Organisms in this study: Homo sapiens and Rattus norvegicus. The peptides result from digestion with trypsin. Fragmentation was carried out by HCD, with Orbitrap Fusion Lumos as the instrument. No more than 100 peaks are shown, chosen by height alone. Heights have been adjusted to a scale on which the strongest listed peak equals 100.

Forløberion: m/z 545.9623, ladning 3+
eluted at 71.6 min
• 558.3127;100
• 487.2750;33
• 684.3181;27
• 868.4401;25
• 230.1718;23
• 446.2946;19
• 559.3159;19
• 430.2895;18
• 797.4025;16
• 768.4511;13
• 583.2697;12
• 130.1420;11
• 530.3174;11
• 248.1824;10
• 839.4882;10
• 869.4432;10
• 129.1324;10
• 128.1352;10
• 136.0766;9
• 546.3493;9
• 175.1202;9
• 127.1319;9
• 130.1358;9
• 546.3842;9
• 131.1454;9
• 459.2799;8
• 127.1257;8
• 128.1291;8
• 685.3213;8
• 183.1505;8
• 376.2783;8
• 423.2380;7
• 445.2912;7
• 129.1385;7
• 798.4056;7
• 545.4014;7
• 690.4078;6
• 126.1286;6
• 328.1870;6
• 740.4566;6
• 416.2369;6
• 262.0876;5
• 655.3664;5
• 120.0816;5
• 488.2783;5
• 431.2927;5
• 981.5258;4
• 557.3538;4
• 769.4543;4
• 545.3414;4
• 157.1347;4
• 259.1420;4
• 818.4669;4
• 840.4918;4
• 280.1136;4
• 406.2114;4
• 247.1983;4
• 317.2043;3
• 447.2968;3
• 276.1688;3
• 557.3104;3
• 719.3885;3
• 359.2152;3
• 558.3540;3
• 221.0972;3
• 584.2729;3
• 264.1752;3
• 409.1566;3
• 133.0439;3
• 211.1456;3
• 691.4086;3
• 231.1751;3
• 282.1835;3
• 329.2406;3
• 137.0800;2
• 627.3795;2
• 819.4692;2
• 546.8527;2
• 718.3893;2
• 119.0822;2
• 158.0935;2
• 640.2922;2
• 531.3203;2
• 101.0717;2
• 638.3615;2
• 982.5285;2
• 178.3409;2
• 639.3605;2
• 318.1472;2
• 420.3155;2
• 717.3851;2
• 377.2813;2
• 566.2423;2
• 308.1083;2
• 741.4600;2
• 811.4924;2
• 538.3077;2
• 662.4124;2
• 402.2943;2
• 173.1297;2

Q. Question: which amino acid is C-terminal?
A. R = arginine.

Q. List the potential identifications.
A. (tmt)-EGAAPIAITC(cam)FTR
Match confidence: 99%
Could also be: none close

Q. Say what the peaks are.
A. 120.0816: F immonium, 126.1286: reporter, 127.1257: reporter, 127.1319: reporter, 128.1291: reporter, 128.1352: reporter, 129.1324: reporter, 129.1385: reporter, 130.1358: reporter, 130.1420: reporter, 131.1454: reporter, 133.0439: C(cam) immonium, 158.0935: y1-NH3, 175.1202: y1, 183.1505: internal PI-CO, 211.1456: internal PI, 230.1718: intact tag, 231.1751: intact tag iso1, 259.1420: y2-NH3, 262.0876: internal TC(cam), 276.1688: y2, 280.1136: internal C(cam)F-CO, 282.1835: internal API, 308.1083: internal C(cam)F, 359.2152: b1, 406.2114: y3-NH3, 409.1566: internal TC(cam)F, 416.2369: b2, 423.2380: y3, 459.2799: a3, 487.2750: b3, 488.2783: b3 iso1, 530.3174: a4, 531.3203: a4 iso1, 558.3127: b4, 559.3159: b4 iso1, 566.2423: y4-NH3, 583.2697: y4, 584.2729: y4 iso1, 655.3664: b5, 684.3181: y5, 685.3213: y5 iso1, 740.4566: a6, 741.4600: a6 iso1, 768.4511: b6, 769.4543: b6 iso1, 797.4025: y6, 798.4056: y6 iso1, 811.4924: a7, 839.4882: b7, 840.4918: b7 iso1, 868.4401: y7, 869.4432: y7 iso1, 981.5258: y8, 982.5285: y8 iso1

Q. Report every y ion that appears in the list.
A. y1, y2, y3, y4, y5, y6, y7 and y8.

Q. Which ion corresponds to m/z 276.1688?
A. The ion y2 gives the peak at m/z 276.1688; it corresponds to the last 2 residues (TR), charge 1+.